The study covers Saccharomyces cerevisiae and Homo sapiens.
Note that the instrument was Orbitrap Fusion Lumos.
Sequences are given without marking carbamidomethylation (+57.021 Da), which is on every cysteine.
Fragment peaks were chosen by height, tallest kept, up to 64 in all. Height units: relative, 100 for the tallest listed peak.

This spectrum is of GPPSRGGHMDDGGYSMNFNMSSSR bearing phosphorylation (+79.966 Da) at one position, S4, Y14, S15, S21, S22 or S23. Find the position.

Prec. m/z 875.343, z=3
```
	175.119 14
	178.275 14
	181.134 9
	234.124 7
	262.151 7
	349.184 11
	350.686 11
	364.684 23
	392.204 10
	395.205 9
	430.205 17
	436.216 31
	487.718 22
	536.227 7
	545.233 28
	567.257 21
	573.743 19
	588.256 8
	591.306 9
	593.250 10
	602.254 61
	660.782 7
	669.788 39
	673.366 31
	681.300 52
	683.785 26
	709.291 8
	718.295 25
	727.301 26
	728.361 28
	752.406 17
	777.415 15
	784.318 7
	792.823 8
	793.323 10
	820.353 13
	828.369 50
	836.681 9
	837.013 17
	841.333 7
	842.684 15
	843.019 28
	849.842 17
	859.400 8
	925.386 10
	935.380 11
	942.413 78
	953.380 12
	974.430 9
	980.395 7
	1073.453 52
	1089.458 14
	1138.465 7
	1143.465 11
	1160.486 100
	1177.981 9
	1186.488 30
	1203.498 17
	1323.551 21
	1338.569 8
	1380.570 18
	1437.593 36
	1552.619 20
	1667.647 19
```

It is S4, and not Y14, that fits y11 at 1323.551, y13 at 1437.593 and y14 at 1552.619. For y10 at 1160.486, y11 at 1323.551 and y13 at 1437.593, S4 gives a match and placement on S15 gives none. A fit to y6 at 681.300, y8 at 942.413 and y10 at 1160.486 is obtained with S4 and not with S21. With the modification at S4, the peptide reads GPPS[Phospho]RGGHMDDGGYSMNFNMSSSR.

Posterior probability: 0.99
Peaks accounted for:
- 175.119: y1
- 234.124: b3-H2O
- 262.151: y2
- 349.184: y3
- 364.684: b8-H3PO4++
- 430.205: b9-H3PO4++
- 436.216: y4
- 487.718: b10-H3PO4++
- 545.233: b11-H3PO4++
- 567.257: y5
- 573.743: b12-H3PO4++
- 591.306: b7-H3PO4
- 602.254: b13-H3PO4++
- 681.300: y6
- 683.785: b14-H3PO4++
- 727.301: b15-H3PO4++
- 728.361: b8-H3PO4
- 792.823: b16-H3PO4++
- 793.323: b16-H3PO4++ isotope
- 828.369: y7
- 842.684: precursor-H3PO4+++
- 843.019: precursor-H3PO4+++ isotope
- 849.842: b17-H3PO4++
- 859.400: b9-H3PO4
- 925.386: y8-NH3
- 942.413: y8
- 974.430: b10-H3PO4
- 980.395: b19-H3PO4++
- 1073.453: y9
- 1089.458: b11-H3PO4
- 1143.465: y10-NH3
- 1160.486: y10
- 1186.488: y22-H3PO4++
- 1203.498: b13-H3PO4
- 1323.551: y11
- 1380.570: y12
- 1437.593: y13
- 1552.619: y14
- 1667.647: y15